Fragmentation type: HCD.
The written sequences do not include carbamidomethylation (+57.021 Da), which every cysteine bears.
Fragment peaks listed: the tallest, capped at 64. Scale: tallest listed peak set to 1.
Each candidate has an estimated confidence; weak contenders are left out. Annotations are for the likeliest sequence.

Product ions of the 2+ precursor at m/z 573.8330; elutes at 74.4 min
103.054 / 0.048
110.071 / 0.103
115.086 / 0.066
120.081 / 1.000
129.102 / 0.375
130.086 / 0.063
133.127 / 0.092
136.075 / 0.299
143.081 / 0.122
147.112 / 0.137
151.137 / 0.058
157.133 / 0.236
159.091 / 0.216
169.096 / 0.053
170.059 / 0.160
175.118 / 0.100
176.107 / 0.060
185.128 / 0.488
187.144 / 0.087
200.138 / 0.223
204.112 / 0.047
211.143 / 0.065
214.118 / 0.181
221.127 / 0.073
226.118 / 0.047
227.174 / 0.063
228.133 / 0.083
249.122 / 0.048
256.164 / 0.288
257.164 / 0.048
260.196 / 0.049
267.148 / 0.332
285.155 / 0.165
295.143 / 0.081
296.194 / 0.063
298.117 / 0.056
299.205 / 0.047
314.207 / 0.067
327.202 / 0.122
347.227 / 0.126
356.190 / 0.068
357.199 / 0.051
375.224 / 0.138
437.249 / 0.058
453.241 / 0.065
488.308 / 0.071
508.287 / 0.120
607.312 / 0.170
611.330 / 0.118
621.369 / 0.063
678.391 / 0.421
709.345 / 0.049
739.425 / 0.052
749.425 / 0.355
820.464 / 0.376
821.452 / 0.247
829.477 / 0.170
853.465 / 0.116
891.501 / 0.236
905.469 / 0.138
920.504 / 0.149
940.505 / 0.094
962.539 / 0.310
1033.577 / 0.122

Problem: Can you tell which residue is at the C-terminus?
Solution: That is arginine (R).

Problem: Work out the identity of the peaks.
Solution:
175.12 y1
437.25 y3
508.29 y4
621.37 y5
678.39 y6
749.43 y7
820.46 y8
891.50 y9
962.54 y10
1033.58 y11
185.13 b2
256.16 b3
327.20 b4
157.13 a2
299.21 a4
214.12 int(AAA)
285.16 int(AAAA)
136.08 Y immonium

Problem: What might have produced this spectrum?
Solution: IAAAAAGLAVYR
Confidence: secure, 99%

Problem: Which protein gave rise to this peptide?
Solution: SWI/SNF complex subunit SMARCC1 (SMARCC1, Q92922), residues 21 to 32.

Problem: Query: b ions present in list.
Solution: b2, b3 and b4.

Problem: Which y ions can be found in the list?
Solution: y1, y3, y4, y5, y6, y7, y8, y9, y10 and y11.

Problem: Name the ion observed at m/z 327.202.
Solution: m/z 327.202 is assigned as b4, that is, the first 4 residues (IAAA), charge 1+.